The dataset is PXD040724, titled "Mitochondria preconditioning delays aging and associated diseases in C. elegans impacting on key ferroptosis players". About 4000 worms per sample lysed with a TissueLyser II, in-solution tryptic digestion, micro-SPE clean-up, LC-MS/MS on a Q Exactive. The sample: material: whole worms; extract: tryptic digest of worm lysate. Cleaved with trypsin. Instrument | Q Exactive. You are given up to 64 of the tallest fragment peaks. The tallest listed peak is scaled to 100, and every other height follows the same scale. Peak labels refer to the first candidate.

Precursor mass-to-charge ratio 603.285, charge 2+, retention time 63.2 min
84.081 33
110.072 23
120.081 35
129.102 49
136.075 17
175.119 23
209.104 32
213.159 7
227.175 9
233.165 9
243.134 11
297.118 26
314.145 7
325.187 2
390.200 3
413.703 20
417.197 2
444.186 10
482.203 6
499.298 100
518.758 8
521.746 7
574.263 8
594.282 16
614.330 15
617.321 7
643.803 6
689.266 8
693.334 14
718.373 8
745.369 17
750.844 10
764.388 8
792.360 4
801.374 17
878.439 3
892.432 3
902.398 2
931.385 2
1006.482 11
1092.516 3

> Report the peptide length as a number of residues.
Length: 10 residues.

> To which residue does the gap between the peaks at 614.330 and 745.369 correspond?
The observed gap, 131.039, agrees with the residue mass of methionine (M), 131.040.

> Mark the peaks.
120.081,Imm-F
175.119,y1
297.118,b3-NH3
314.145,b3
325.187,int(PQV)
444.186,b4-NH3
499.298,y4
594.282,precursor-H2O^2+
614.330,y5
689.266,b6-H2O
745.369,y6
892.432,y7
1006.482,y8

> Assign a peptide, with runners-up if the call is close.
QANFMDPQVR
Confidence: fairly high

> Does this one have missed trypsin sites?
Zero.

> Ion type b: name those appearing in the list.
b3.

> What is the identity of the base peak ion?
The signal at m/z 499.298 corresponds to y4, namely the last 4 residues (PQVR), charge 1+.

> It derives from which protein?
Fatty acid synthase (fasn-1, P91871), residues 107 to 116.